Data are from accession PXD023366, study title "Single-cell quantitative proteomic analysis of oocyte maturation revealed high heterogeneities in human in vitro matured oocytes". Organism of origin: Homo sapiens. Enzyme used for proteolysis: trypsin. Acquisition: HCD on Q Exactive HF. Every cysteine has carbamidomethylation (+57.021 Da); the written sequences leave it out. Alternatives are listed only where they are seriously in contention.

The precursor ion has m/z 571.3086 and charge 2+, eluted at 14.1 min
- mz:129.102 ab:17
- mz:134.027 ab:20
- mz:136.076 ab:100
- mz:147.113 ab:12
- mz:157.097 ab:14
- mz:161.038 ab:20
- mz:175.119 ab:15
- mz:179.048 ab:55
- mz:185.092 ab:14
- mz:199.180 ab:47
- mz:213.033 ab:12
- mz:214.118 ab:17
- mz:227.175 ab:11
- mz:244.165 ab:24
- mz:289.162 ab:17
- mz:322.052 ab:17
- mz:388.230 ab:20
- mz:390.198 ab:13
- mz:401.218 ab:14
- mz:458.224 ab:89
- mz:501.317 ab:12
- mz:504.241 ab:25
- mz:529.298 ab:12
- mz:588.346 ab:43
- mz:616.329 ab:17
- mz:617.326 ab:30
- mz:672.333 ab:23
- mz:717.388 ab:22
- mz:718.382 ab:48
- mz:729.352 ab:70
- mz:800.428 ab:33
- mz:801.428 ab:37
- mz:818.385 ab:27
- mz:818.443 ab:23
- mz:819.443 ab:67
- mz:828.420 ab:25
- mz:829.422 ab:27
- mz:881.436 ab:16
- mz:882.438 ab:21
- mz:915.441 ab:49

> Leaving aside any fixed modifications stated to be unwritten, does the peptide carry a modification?
None.

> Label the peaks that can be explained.
147.113: y1 +K | 244.165: y2 +P | 529.298: y5 +PST | 616.329: y6 +S | 818.385: y8 +SD | 915.441: y9 +P | 458.224: y9(2+) | 227.175: b2 +LL | 129.102: y1-18 | 199.180: a2

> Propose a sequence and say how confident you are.
* LLPSDSPSTPK (0.99)
Further peaks fit a co-eluting peptide: LRTEGDGVYTLNNEK (3+, m/z 570.29): 390.198: y3 | 504.241: y4 | 617.326: y5 | 672.333: b6 | 729.352: b7 | 828.420: b8 | 881.436: y7